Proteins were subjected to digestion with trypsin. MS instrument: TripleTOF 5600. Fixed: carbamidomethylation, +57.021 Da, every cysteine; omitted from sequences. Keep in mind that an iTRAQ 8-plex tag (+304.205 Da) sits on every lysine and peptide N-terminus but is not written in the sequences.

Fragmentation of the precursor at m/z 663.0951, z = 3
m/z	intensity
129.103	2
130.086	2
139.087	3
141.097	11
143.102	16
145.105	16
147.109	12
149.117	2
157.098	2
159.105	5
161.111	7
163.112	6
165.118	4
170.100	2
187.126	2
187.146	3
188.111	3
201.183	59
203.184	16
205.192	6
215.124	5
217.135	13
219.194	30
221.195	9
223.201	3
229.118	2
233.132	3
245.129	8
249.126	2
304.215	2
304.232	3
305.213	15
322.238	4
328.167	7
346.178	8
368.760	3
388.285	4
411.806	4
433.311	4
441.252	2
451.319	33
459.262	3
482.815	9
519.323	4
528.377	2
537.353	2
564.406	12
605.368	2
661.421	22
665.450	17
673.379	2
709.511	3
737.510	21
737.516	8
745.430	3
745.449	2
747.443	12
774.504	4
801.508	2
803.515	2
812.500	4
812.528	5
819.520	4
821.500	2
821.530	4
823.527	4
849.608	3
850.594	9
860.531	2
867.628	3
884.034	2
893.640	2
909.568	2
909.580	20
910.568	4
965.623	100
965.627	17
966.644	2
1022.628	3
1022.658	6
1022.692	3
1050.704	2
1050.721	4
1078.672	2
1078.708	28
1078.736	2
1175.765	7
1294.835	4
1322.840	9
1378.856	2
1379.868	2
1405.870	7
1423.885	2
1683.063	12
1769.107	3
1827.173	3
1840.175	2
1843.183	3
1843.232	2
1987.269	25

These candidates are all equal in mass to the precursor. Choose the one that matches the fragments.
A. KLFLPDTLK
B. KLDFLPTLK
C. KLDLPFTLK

The peptide is KLDLPFTLK (C). Matched b and y ions per candidate: 7 for A, 9 for B and 13 for C.

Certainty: very strong
Assignments:
| m/z | ion |
|---|---|
| 451.319 | y(1) |
| 564.406 | y(2) |
| 665.450 | y(3) |
| 812.528 | y(4) |
| 909.568 | y(5) |
| 1022.658 | y(6) |
| 737.510 | b(1) |
| 850.594 | b(2) |
| 965.623 | b(3) |
| 1078.708 | b(4) |
| 1175.765 | b(5) |
| 1322.840 | b(6) |
| 1423.885 | b(7) |
| 433.311 | y(1)-H2O |
| 1405.870 | b(7)-H2O |
| 709.511 | a(1) |
| 1050.721 | a(4) |
| 1294.835 | a(6) |
| 1987.269 | parent |
| 328.167 | int PFT-H2O |
| 346.178 | int PFT |
| 459.262 | int LPFT |
| 305.213 | whole tag |